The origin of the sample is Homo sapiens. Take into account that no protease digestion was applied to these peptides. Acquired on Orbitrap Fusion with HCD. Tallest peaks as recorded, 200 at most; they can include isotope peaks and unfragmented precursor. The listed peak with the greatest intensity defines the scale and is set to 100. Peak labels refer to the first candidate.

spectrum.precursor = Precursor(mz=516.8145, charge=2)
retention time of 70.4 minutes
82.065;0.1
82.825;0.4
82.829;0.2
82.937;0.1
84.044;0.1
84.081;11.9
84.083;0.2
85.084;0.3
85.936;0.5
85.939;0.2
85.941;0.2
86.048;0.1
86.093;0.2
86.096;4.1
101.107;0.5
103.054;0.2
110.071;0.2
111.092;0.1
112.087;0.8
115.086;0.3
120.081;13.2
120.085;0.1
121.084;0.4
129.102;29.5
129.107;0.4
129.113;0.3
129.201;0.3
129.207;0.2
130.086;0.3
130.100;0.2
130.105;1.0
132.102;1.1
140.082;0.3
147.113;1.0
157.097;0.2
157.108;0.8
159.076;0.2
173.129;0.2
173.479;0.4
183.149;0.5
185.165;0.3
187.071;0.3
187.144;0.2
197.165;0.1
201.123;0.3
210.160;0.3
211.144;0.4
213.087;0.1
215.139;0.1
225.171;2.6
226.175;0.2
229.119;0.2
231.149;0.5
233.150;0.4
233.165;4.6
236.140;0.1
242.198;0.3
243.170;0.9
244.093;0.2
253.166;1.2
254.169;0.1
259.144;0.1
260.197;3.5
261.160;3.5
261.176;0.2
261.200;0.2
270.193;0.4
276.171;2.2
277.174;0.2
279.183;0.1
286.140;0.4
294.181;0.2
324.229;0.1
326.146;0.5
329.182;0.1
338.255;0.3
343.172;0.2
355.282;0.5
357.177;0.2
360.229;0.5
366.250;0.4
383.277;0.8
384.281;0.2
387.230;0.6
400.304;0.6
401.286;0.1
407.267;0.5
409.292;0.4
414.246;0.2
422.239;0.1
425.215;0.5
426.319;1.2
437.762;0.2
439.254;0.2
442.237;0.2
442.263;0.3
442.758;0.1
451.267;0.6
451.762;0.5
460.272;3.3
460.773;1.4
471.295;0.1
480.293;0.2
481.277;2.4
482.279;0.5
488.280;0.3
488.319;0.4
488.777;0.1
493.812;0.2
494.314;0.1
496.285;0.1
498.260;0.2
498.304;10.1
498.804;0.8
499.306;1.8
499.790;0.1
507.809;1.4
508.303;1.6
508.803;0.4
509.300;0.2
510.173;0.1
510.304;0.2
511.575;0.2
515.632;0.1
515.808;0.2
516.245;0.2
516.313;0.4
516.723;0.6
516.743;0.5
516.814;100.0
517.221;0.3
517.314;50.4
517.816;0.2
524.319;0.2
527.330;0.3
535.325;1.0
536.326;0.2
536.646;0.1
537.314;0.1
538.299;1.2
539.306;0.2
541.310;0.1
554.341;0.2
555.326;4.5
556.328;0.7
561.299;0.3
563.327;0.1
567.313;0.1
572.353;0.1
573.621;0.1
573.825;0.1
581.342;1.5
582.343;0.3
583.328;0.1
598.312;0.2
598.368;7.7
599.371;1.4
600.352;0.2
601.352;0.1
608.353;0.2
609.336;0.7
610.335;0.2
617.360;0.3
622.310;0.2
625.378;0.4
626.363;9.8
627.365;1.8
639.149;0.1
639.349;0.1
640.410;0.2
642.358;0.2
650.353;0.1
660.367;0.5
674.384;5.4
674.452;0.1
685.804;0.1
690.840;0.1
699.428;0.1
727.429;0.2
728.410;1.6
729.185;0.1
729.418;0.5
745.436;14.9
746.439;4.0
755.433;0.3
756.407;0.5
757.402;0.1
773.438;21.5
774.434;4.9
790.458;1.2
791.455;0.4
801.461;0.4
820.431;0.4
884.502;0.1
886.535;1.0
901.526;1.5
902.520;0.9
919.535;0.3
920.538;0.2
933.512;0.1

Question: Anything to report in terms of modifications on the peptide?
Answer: None to report.

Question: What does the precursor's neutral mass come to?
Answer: From (m/z − 1.00728) × 2 we get 1031.614 Da.

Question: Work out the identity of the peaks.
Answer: y1 +L at 132.102, y2 +K at 260.197, y3 +F at 407.267, y5 +GA at 535.325, y6 +D at 650.353, b2 +RL at 270.193, b3 +L at 383.277, b4 +D at 498.304, b5 +G at 555.326, b6 +A at 626.363, b7 +F at 773.438, b8 +K at 901.526, b8++ at 451.267, y2-NH3 at 243.170, b2-NH3 at 253.166, b3-NH3 at 366.250, b4-H2O at 480.293, b4-NH3 at 481.277, b5-H2O at 537.314, b5-NH3 at 538.299, b6-H2O at 608.353, b6-NH3 at 609.336, b7-NH3 at 756.407, b8-NH3 at 884.502, b8-H2O++ at 442.263, b8-NH3++ at 442.758, a1 at 129.113, a2 at 242.198, a3 at 355.282, a5 at 527.330, a6 at 598.368, a7 at 745.436, precursor-H2O++ at 507.809, precursor-NH3++ at 508.303, precursor++ at 516.814, internal-LD-CO at 201.123, internal-LD at 229.119, internal-DGA at 244.093, internal-FK at 276.171, internal-LDG at 286.140, internal-LDGA at 357.177, imm. K-NH3 at 84.081, imm. L/I at 86.096, imm. K at 101.107, imm. R-NH3 at 112.087, imm. F at 120.081, imm. K-NH3 isotope at 85.084, imm. F isotope at 121.084, b2-NH3 isotope at 254.169, y2 isotope at 261.200, internal-FK isotope at 277.174, b3 isotope at 384.281, b4-NH3 isotope at 482.279, b4 isotope at 499.306, precursor-NH3++ isotope at 508.803, precursor-NH3++ 2nd isotope at 509.300, precursor++ isotope at 517.314, precursor++ 2nd isotope at 517.816, y5 isotope at 536.326, b5-NH3 isotope at 539.306, b5 isotope at 556.328, a6 isotope at 599.371, b6-NH3 isotope at 610.335, b6 isotope at 627.365, a7 isotope at 746.439, b7 isotope at 774.434

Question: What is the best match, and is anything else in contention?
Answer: {"RLLDGAFKL": 0.99}

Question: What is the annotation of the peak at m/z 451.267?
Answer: The signal at m/z 451.267 corresponds to b8++, namely the first 8 residues (RLLDGAFK), charge 2+.

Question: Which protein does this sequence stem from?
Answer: CLIP-associating protein 1 (CLASP1, Q7Z460), residues 367 to 375.

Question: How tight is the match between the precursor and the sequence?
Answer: Theoretical m/z = 516.8137, thus error = +1.6 ppm.

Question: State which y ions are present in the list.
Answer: y1, y2, y3, y5 and y6.